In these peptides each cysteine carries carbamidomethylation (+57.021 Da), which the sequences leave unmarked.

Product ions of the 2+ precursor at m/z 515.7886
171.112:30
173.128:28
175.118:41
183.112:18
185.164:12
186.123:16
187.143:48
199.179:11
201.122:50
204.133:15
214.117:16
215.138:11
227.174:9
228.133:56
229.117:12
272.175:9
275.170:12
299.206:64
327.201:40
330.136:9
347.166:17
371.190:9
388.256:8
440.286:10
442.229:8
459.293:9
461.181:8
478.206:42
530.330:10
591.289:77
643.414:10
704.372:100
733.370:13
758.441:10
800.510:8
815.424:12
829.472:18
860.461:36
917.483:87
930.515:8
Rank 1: IGGVIIMGDR
Confidence: almost certain, 99%
Not ruled out: none found
Mods: none
Molecular formula: C44H79N13O13S
Precursor error: -1.4 ppm
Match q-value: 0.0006
Residues the ladder does not order: G8-D9
What each peak is: 704.372 = y6; 917.483 = y9; 591.289 = y5; 299.206 = a4; 228.133 = b3; 478.206 = y4; 175.118 = y1; 327.201 = b4; 860.461 = y8; 171.112 = b2; 347.166 = y3; 214.117 = GGV internal; 199.179 = II-CO internal; 440.286 = b5; 330.136 = y3-NH3; 227.174 = II internal; 461.181 = y4-NH3

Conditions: The protease used was trypsin. Spectrometer: Q Exactive.